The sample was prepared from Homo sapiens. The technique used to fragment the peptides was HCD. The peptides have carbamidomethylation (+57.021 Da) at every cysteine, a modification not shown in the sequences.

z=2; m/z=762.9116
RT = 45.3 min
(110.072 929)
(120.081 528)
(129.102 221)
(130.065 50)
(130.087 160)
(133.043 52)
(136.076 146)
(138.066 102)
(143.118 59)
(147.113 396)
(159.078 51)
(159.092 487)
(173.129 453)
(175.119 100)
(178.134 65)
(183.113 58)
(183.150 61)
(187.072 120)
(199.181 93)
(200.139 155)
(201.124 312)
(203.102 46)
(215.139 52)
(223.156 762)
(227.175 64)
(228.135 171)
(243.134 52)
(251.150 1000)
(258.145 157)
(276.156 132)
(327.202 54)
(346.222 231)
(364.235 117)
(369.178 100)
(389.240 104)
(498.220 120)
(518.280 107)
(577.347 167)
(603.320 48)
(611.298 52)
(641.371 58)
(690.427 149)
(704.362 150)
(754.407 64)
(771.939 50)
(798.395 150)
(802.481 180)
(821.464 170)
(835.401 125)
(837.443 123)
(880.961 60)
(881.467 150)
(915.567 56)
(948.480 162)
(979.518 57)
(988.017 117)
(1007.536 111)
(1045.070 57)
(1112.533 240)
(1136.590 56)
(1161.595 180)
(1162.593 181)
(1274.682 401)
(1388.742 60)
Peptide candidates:
#1 HLINVLMWELEK (good, 90%)
Formula: C71H113N17O18S
Precursor error: -5.5 ppm
Explained intensity: 65%
Protein: Eukaryotic translation initiation factor 3 subunit H (EIF3H, O15372)
Residues whose order the peaks leave open: H1-L2, N4-V5
Matched peaks:
m/z 147.11: y1
m/z 276.16: y2
m/z 389.24: y3
m/z 518.28: y4
m/z 704.36: y5
m/z 835.40: y6
m/z 948.48: y7
m/z 1161.60: y9
m/z 1274.68: y10
m/z 251.15: b2
m/z 364.24: b3
m/z 577.35: b5
m/z 690.43: b6
m/z 821.46: b7
m/z 1136.59: b9
m/z 129.10: y1-H2O
m/z 130.09: y1-NH3
m/z 258.15: y2-H2O
m/z 346.22: b3-H2O
m/z 223.16: a2
m/z 754.41: precursor-NH3^2
m/z 199.18: LI-CO internal
m/z 200.14: IN-CO internal
m/z 215.14: EL-CO internal
m/z 227.18: LI internal
m/z 228.14: IN internal
m/z 243.13: EL internal
m/z 327.20: INV internal
m/z 110.07: imm(H)
m/z 159.09: imm(W)
m/z 1162.59: y9 13C